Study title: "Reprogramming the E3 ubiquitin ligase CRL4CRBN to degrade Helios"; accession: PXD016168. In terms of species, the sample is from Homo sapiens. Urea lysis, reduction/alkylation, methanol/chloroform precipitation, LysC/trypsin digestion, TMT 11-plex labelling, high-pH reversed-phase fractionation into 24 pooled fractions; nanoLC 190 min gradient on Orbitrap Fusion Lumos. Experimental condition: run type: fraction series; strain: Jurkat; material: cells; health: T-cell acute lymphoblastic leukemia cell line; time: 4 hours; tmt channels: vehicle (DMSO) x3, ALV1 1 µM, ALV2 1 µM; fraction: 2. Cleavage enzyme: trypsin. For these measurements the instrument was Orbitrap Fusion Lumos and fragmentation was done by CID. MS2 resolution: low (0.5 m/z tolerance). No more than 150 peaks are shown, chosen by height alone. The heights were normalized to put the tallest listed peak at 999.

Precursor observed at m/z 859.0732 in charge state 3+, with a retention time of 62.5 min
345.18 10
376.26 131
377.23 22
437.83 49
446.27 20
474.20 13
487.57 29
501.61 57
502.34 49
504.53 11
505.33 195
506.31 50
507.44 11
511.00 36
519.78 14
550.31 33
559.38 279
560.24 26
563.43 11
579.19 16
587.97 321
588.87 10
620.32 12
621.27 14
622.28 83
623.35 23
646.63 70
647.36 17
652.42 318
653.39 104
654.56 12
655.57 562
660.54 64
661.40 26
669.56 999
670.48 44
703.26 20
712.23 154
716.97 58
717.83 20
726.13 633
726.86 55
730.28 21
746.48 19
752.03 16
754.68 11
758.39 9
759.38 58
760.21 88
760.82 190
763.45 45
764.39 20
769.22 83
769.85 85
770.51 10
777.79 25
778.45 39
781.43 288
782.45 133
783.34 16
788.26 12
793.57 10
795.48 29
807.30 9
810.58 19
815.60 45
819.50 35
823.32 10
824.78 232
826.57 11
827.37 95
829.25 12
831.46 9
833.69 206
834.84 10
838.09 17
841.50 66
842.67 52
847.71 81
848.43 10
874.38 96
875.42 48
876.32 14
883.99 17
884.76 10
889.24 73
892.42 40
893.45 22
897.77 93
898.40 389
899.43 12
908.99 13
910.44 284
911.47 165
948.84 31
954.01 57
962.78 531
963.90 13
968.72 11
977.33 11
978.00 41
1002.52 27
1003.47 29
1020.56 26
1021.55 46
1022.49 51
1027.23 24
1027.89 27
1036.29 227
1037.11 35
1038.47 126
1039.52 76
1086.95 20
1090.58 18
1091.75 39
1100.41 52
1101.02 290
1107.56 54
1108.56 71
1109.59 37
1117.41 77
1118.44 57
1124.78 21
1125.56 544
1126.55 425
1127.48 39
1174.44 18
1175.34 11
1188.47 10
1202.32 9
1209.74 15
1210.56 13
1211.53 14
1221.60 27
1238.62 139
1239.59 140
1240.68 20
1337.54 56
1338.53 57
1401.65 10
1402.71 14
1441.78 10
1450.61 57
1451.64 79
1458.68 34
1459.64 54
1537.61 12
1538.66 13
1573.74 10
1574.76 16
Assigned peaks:
376.26	y1
505.33	y2
652.42	y3
781.43	y4
910.44	y5
1038.47	y6
1125.56	y7
1238.62	y8
1458.68	y10
622.28	b3
759.38	b4
874.38	b5
1002.52	b6
1117.41	b7
559.38	b7++
587.97	b8++
1337.54	b9
669.56	b9++
1450.61	b10
726.13	b10++
769.22	b11++
833.69	b12++
897.77	b13++
962.78	b14++
1036.29	b15++
763.45	y4-H2O
892.42	y5-H2O
1020.56	y6-H2O
1108.56	y7-NH3
1221.60	y8-NH3
760.82	b11-NH3++ or b11-H2O++
824.78	b12-H2O++ or b12-NH3++
377.23	y1 isotope
506.31	y2 isotope
623.35	b3 isotope
653.39	y3 isotope
782.45	y4 isotope
875.42	b5 isotope
911.47	y5 isotope
1039.52	y6 isotope
1109.59	y7-NH3 isotope
1118.44	b7 isotope
1126.55	y7 isotope
1338.53	b9 isotope
Ranked matches:
1) (+229.16)-NYDHDQDGYISQEEFEK(+229.16) (confidence 0.99)
Elemental formula: C107[13C]8H165N25[15N]2O40 | Mass error: +2.4 ppm | Share of listed intensity explained: 64% | Cleavages seen: 14 of 16 | Protein's organism: Homo sapiens | Precursor neutral mass: 2574.198 Da | Order not fixed by the main ion series: N1-D3